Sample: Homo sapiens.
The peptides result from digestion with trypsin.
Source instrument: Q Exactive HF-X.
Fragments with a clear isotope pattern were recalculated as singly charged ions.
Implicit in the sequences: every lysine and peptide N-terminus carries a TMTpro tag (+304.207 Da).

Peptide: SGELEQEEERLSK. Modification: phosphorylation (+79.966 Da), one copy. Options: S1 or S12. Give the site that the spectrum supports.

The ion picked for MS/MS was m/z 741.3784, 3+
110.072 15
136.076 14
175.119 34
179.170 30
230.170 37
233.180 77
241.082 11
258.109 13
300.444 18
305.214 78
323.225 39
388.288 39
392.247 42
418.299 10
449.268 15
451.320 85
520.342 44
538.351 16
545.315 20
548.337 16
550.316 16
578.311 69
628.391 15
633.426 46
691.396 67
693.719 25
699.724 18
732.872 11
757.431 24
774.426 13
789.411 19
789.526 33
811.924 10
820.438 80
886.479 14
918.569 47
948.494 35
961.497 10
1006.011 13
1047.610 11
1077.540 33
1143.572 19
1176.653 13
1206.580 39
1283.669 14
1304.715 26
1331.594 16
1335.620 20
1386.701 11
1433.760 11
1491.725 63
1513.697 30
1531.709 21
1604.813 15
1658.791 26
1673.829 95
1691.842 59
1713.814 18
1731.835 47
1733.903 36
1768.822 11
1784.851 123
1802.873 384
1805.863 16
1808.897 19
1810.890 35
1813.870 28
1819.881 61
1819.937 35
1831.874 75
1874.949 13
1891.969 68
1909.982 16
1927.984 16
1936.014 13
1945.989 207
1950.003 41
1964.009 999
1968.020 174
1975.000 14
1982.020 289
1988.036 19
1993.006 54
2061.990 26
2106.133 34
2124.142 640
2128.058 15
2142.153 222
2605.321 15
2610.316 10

site: S12 | peptide: SGELEQEEERLS(ph)K. Supporting ion data: b3 at 578.311, b4 at 691.396 and b5 at 820.438. Fit: S12, not S1.

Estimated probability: 0.99
Ions assigned: 451.32 [y1] | 392.25 [b1] | 449.27 [b2] | 578.31 [b3] | 691.40 [b4] | 820.44 [b5] | 948.49 [b6] | 1077.54 [b7] | 1206.58 [b8] | 1335.62 [b9] | 1491.73 [b10] | 1604.81 [b11] | 520.34 [y2-H3PO4] | 633.43 [y3-H3PO4] | 789.53 [y4-H3PO4] | 918.57 [y5-H3PO4] | 1047.61 [y6-H3PO4] | 1176.65 [y7-H3PO4] | 1304.72 [y8-H3PO4] | 1433.76 [y9-H3PO4] | 1813.87 [y12-NH3] | 1673.83 [b12-H3PO4] | 550.32 [a3] | 305.21 [whole tag]